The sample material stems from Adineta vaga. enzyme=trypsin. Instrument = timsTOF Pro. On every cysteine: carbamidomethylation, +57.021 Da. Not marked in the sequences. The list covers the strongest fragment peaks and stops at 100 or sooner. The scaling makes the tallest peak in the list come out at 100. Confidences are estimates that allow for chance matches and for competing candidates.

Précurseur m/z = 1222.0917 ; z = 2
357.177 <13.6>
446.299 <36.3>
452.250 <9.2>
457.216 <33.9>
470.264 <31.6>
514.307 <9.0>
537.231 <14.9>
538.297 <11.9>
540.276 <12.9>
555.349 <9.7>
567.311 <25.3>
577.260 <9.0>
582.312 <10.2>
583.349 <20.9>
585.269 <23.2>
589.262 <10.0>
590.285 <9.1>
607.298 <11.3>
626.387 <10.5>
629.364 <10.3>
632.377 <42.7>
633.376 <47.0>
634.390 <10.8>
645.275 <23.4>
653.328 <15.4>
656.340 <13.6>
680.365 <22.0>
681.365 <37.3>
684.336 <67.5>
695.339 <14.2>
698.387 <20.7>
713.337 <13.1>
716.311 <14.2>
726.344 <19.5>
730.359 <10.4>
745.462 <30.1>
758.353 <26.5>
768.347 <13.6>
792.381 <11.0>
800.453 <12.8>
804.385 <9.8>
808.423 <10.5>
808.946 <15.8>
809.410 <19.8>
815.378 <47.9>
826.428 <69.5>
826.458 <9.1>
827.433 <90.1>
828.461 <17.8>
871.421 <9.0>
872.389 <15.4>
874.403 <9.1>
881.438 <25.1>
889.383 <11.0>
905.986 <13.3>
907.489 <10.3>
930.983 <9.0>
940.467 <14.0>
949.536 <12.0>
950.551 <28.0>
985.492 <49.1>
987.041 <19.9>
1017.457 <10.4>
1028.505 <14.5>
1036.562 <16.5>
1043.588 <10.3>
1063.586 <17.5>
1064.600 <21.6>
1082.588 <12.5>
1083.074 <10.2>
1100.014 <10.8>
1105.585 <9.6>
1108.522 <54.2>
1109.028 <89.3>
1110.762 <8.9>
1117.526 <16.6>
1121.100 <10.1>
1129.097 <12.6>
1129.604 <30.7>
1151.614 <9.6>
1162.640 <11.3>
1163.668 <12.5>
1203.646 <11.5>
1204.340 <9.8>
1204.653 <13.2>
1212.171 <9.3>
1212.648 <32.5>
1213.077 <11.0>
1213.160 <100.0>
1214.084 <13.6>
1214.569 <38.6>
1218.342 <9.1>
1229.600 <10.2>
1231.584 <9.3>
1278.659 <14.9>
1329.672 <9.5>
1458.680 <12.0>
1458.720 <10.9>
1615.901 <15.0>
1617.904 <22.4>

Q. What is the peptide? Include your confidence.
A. AGVPMEVMGLMLGEFIDDYTVR - 99%

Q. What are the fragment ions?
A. 1109.028 -> y19++ M+1, 684.336 -> b7, 1108.522 -> y19++, 985.492 -> b10, 815.378 -> b8, 1214.569 -> y10, 881.438 -> y7, 645.275 -> int. PMEVMG, 585.269 -> b6, 653.328 -> y5, 872.389 -> b9, 1028.505 -> y8, 656.340 -> a7, 768.347 -> y6, 1458.680 -> y12, 538.297 -> y4, 1213.077 -> prec-H2O++, 1100.014 -> y19-NH3++, 1229.600 -> b12, 871.421 -> y15-H2O++